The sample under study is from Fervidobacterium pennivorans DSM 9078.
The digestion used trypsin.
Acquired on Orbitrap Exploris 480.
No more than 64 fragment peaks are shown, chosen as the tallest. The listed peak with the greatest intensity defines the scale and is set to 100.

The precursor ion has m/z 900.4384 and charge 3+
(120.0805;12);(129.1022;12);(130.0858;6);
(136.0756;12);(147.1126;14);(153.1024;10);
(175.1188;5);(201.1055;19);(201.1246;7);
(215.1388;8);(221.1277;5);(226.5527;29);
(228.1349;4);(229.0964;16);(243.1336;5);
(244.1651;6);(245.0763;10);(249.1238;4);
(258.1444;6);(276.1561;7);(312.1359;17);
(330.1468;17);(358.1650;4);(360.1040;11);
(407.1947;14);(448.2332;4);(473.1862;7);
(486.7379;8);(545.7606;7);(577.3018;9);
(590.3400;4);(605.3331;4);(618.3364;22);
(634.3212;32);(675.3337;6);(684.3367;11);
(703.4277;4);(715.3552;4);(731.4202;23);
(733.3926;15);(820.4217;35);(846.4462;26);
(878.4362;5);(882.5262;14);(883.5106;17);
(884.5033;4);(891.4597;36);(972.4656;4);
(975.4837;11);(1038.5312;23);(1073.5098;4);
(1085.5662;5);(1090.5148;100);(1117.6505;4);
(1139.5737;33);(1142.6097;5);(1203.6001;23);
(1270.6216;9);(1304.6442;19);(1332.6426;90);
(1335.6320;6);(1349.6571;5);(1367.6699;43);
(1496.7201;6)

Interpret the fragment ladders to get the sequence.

Neutral precursor mass: 2698.293 Da, from m/z 900.4384 at charge 3+.

With water plus a proton (19.018) as the starting point, the y ladder from the C-terminus reads:
y1 147.1126: +128.0948 = K
y2 276.1561: +129.0435 = E
y3 407.1947: +131.0386 = M
y5 577.3018: +170.1071 = a gap, perhaps A + V, or G + L/I
y6 634.3212: +57.0194 = G
y7 733.3926: +99.0714 = V
y8 820.4217: +87.0291 = S
y9 891.4597: +71.0380 = A
y10 1038.5312: +147.0715 = F
y11 1139.5737: +101.0425 = T
y12 1270.6216: +131.0479 = M
y13 1367.6699: +97.0483 = P
y14 1496.7201: +129.0502 = E
End of the y ladder to MH+: 1202.58 = a stretch of undetermined residues

b ladder, starting at 1.007 for a proton, read from the N-terminus:
b ion 448.2332: +447.2259 = a stretch of undetermined residues
b ion 618.3364: +170.1032 = a gap, perhaps A + V, or G + L/I
b ion 731.4202: +113.0838 = L/I
b ion 846.4462: +115.0260 = D
b ion 975.4837: +129.0375 = E
b ion 1090.5148: +115.0311 = D
b ion 1203.6001: +113.0853 = L/I
b ion 1332.6426: +129.0425 = E

From these steps alone: [gap 447.2259][gap 170.1032]LDEDLEPMTFASVG[gap 170.1071]MEK. L = Leu or Ile.

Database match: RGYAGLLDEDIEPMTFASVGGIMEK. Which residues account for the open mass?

The gap of 447.2259 is RGYA, calculated 447.223.
The gap of 170.1032 is GL, calculated 170.106.
The gap of 170.1071 is GI, calculated 170.106.
Its calculated mass is 2698.298 Da, and the precursor gives 2698.293.

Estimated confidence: 99%
Fragment annotation: 120.0805 immonium F; 129.1022 y1-18; 130.0858 y1-17; 136.0756 immonium Y; 147.1126 y1; 215.1388 internal-IE-28; 221.1277 internal-TF-28; 228.1349 internal-GGI; 243.1336 internal-IE; 245.0763 internal-DE; 249.1238 internal-TF; 258.1444 y2-18; 276.1561 y2; 312.1359 internal-PMT-18; 330.1468 internal-PMT; 360.1040 internal-DED; 407.1947 y3; 448.2332 b4; 473.1862 internal-LDED; 545.7606 b10^2+; 577.3018 y5; 590.3400 a6; 618.3364 b6; 634.3212 y6; 675.3337 y13-18^2+; 684.3367 y13^2+; 703.4277 a7; 715.3552 b13^2+; 731.4202 b7; 733.3926 y7; 820.4217 y8; 846.4462 b8; 891.4597 y9; 975.4837 b9; 1038.5312 y10; 1090.5148 b10; 1139.5737 y11; 1203.6001 b11; 1270.6216 y12; 1304.6442 a12; 1332.6426 b12; 1349.6571 y13-18; 1367.6699 y13; 1496.7201 y14